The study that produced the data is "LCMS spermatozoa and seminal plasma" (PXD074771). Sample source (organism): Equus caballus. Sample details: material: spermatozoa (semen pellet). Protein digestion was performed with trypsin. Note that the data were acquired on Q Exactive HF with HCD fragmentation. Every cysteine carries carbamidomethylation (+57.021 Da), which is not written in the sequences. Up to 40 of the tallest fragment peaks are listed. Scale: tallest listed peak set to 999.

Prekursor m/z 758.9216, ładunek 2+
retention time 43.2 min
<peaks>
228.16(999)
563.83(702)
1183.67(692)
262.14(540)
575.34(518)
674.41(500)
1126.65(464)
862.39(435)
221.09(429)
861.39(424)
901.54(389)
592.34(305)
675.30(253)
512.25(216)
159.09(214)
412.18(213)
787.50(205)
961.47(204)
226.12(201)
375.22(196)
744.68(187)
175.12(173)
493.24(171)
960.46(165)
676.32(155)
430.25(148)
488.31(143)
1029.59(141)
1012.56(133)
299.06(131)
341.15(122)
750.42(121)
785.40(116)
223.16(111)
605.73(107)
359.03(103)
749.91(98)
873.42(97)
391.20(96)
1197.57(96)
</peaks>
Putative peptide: YGLGPQNIVSLIDK
Chance of being right: 99%
Other possibilities: none close
Elemental formula: C69H113N17O21; Calculated mass: 1515.8297 Da; Bonds covered: 11 of 13; From protein: Lipocalin 9 (LCN9, F7AXE4); Location: 160-173; Measured neutral mass: 1515.829 Da
Annotation: y2 262.14; y3 375.22; y4 488.31; y5 575.34; y6 674.41; y7 787.50; y8 901.54; y9 1029.59; y10 1126.65; y10++ 563.83; y11 1183.67; y11++ 592.34; b2 221.09; b4 391.20; y9-NH3 1012.56; prec-H2O++ 749.91; prec-NH3++ 750.42; PQ internal 226.12